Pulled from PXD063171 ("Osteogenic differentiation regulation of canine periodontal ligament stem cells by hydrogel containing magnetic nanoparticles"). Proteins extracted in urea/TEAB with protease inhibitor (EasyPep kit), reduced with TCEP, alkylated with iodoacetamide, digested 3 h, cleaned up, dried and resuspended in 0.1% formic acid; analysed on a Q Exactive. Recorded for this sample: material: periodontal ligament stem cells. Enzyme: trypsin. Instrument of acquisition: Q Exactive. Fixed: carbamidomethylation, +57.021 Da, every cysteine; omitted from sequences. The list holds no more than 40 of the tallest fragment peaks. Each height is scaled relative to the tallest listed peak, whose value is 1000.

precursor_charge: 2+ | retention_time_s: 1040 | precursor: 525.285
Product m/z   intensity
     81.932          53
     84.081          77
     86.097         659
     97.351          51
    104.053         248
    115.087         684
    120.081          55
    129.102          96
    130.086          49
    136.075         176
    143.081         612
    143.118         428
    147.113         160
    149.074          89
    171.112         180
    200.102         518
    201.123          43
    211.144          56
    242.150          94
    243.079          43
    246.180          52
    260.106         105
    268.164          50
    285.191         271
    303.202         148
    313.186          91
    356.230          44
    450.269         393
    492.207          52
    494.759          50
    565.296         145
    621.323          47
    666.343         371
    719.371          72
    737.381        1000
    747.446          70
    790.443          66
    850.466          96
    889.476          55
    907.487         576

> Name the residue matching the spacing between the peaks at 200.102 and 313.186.
They sit 113.084 apart, and that matches leucine or isoleucine (L/I) (residue mass 113.084).

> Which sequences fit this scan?
1. AAGLATDFGVK [99%]

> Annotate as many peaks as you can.
  737.38 y7
  115.09 a2
  86.10 imm(L/I)
  143.08 b2
  907.49 y9
  200.10 b3
  143.12 int. GL-CO
  450.27 y4
  666.34 y6
  285.19 y3-H2O
  171.11 int. GL
  147.11 y1
  303.20 y3
  565.30 y5
  850.47 y8
  129.10 y1-H2O
  242.15 int. AGL
  313.19 b4
  84.08 imm(K-NH3)
  719.37 y7-H2O
  889.48 y9-H2O
  120.08 imm(F)
  246.18 y2
  130.09 y1-NH3

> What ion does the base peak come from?
At m/z 737.381: y7, corresponding to the last 7 residues (ATDFGVK), charge 1+.

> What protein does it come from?
Plasminogen activator inhibitor 1 (SERPINE1, A0A8C0SB04), residues 78 to 88.

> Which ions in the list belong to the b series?
b2, b3 and b4.

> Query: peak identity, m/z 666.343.
That's y6 at m/z 666.343, in other words the last 6 residues (TDFGVK), charge 1+.